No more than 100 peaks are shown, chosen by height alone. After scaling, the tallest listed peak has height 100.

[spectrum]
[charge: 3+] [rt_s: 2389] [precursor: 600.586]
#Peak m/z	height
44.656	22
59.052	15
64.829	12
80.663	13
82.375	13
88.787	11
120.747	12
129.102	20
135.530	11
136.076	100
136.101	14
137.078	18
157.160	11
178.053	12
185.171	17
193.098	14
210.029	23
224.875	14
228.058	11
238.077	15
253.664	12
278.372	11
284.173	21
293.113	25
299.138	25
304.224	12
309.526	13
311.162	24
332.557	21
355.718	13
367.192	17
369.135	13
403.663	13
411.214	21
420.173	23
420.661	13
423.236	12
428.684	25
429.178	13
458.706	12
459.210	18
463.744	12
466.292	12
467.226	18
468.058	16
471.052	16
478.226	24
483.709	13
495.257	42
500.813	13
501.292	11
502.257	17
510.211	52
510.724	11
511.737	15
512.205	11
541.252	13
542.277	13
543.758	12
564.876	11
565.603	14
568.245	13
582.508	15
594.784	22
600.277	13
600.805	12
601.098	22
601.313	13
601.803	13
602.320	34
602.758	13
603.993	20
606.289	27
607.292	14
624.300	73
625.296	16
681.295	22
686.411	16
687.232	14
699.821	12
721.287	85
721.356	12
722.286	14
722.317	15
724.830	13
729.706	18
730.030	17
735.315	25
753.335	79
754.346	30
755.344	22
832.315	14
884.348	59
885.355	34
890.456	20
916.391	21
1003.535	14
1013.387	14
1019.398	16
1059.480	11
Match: GYDRGGDYYEEGAGYK - highly likely
Theoretical neutral mass: 1798.7435 Da
Explained intensity: 34%
Cleavages seen: 6 of 15
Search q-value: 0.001
Order taken from the database: G1-D7, G12-A13, G14-K16
Annotated peaks: 136.076 (imm. Y); 721.287 (b7); 753.335 (y7); 624.300 (y6); 884.348 (b8); 495.257 (y5); 885.355 (b8 iso1); 606.289 (y6-H2O); 735.315 (y7-H2O); 478.226 (y5-NH3); 916.391 (y8); 129.102 (y1-H2O); 137.078 (imm. Y iso1); 367.192 (y3); 193.098 (a2); 607.292 (y6-H2O iso1); 722.286 (b7 iso1); 458.706 (y8^2)

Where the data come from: The sample derives from Chlamydomonas reinhardtii. The study examines how the green alga Chlamydomonas reinhardtii adapts to moderate salt stress, which raises neutral lipid content without slowing growth. Exponential-phase cultures were given 0.1 M NaCl or plain TAP medium for 24 hours, and the nuclear proteome was compared in three biological replicates per condition. Proteins were proteolysed with trypsin. The mass spectrometer used for acquisition was maXis.